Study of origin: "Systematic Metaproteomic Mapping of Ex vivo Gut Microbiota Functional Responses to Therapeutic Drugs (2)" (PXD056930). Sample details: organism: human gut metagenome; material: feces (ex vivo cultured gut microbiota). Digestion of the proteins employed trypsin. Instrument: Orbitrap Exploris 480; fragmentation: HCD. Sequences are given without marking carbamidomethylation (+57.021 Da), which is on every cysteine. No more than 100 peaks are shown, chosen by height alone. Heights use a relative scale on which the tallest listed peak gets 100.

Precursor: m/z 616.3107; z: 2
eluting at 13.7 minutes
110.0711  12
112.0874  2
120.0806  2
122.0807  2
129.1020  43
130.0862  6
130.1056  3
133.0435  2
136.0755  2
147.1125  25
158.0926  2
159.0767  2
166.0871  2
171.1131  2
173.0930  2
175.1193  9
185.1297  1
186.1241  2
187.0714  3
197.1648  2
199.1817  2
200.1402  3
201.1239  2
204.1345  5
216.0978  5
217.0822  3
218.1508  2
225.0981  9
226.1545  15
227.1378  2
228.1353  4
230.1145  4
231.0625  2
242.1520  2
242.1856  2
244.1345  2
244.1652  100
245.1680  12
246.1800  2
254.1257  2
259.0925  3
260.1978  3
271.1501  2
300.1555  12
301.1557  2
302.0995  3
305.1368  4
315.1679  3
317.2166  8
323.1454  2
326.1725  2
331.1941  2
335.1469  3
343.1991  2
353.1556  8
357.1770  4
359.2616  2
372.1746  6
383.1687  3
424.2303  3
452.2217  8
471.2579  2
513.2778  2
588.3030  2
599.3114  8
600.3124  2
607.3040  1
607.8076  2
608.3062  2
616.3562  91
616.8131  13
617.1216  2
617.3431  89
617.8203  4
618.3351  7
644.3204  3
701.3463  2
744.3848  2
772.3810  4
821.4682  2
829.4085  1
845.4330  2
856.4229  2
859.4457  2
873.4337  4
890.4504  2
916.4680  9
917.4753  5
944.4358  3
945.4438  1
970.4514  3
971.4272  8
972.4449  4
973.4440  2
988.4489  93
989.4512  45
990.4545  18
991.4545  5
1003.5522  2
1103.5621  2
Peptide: NRELMGATDPK (0.99)
Chemical formula: C50H86N16O18S; Calculated mass: 1230.6027 Da; Bond coverage: 8 of 10; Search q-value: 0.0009; Neutral mass: 1230.607 Da; Order not shown by the fragments: N1-R2, E3-L4
Assigned peaks: 147.1125: y1, 244.1652: y2, 588.3030: y6, 271.1501: b2, 513.2778: b4, 644.3204: b5, 701.3463: b6, 772.3810: b7, 873.4337: b8, 988.4489: b9, 129.1020: y1-H2O, 130.0862: y1-NH3, 226.1545: y2-H2O, 227.1378: y2-NH3, 944.4358: y9-NH3, 254.1257: b2-NH3, 383.1687: b3-NH3, 970.4514: b9-H2O, 971.4272: b9-NH3, 744.3848: a7, 845.4330: a8, 607.3040: p-H2O^2+, 173.0930: int(AT), 217.0822: int(TD), 230.1145: int(GAT), 112.0874: Imm-R-NH3, 130.1056: y1-H2O isotope, 245.1680: y2 isotope, 607.8076: p-H2O^2+ isotope, 608.3062: p-H2O^2+ 2nd isotope, 945.4438: y9-NH3 isotope, 989.4512: b9 isotope, 990.4545: b9 2nd isotope, 991.4545: b9 3rd isotope